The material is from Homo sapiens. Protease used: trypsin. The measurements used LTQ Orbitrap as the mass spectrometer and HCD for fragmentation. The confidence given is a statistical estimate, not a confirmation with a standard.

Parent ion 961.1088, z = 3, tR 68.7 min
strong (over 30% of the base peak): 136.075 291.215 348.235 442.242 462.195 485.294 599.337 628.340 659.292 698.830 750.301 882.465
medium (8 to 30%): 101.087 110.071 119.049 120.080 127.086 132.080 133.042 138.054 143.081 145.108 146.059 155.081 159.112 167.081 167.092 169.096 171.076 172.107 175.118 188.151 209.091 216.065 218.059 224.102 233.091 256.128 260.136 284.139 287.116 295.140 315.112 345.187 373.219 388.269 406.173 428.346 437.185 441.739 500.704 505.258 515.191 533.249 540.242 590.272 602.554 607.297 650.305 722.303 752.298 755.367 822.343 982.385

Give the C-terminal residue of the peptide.
That is lysine (K).

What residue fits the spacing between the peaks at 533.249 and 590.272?
It works out to 57.023, which fits glycine (G) (residue mass 57.021).

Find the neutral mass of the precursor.
A neutral mass of 2880.305 Da follows from (m/z − 1.00728) × 3.

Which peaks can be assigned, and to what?
ion	m/z
y1 +K[iTRAQ4plex]	291.22
y2 +G	348.24
y3 +H	485.29
y4 +N	599.34
y6 +PW	882.47
y6++	441.74
y10++	650.31
y11++ +P	698.83
y12++ +L	755.37
b1 +[iTRAQ4plex]-D	260.14
b2 +L	373.22
b3 +C[Carbamidomethyl]	533.25
b4 +G	590.27
b5 +C[Carbamidomethyl]	750.30
b7-H2O	982.39
a3	505.26
a5	722.30
PG-CO internal	127.09
PG internal	155.08
C[Carbamidomethyl]G internal	218.06
PW internal	284.14
PGC[Carbamidomethyl] internal	315.11
PGC[Carbamidomethyl]AE internal	515.19
Imm-H	110.07
Imm-C(cam)	133.04
Imm-Y	136.08
whole tag	145.11

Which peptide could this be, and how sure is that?
[iTRAQ4plex]-DLC[Carbamidomethyl]GC[Carbamidomethyl]YSVSSVLPGC[Carbamidomethyl]AEPWNHGK[iTRAQ4plex]
Certainty: 99%

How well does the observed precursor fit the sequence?
Computed m/z 961.1152, giving -6.6 ppm error.

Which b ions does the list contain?
b1, b2, b3, b4 and b5.